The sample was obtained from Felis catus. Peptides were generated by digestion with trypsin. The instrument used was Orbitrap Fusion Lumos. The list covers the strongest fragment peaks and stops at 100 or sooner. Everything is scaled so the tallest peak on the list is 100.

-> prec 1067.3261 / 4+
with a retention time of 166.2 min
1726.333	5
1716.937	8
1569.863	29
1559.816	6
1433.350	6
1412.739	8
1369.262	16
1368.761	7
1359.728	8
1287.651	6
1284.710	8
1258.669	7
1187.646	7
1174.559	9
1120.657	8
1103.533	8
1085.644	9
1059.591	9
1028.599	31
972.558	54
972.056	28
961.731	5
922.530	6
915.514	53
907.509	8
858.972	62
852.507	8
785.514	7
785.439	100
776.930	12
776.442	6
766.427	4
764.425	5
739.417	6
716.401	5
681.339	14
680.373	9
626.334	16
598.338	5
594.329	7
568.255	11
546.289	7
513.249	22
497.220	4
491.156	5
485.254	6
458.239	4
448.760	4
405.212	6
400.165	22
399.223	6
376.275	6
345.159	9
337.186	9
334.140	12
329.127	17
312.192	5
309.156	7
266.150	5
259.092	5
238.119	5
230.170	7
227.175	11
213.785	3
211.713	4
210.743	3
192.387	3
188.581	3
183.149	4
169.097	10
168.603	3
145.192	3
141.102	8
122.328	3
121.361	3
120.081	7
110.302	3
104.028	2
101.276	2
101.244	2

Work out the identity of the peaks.
y1 (376.275) | y5 (922.530) | y6 (1059.591) | y7 (1187.646) | y7++ (594.329) | y9 (1359.728) | y9++ (680.373) | y11 (1569.863) | y11++ (785.439) | y12 (1716.937) | y12++ (858.972) | y13++ (915.514) | y14++ (972.056) | y15++ (1028.599) | y17++ (1120.657) | y20++ (1284.710) | y22++ (1368.761) | b3 (334.140) | b5 (546.289) | b7 (716.401) | b10 (1103.533) | b11 (1174.559) | b12 (1287.651) | y11-H2O++ (776.442) | y11-NH3++ (776.930) | PA-CO internal (141.102) | PA internal (169.097) | LL internal (227.175) | EE internal (259.092) | PAP internal (266.150) | PLT internal (312.192) | PAC(cam) internal (329.127) | PAPA internal (337.186) | C(cam)AL internal (345.159) | ADVL internal (399.223) | APAC(cam) internal (400.165) | PAPAC(cam) internal (497.220) | PAC(cam)AL internal (513.249) | PAPAC(cam)A internal (568.255) | PAC(cam)ALL internal (626.334) | imm(F) (120.081) | cleaved tag (230.170) | y14++ isotope (972.558) | y22++ isotope (1369.262)

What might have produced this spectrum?
1. FADVLGLEEEALGSVPAPAC(cam)ALLLLFPLTAQHENFRK(tmt) | 99%

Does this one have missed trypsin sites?
Missed sites: 1, after R36.

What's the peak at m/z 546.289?
For m/z 546.289, the assignment is b5: the first 5 residues (FADVL), charge 1+.

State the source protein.
Ubiquitin carboxyl-terminal hydrolase (UCHL1, A0ABI7ZPN9), residues 152 to 188.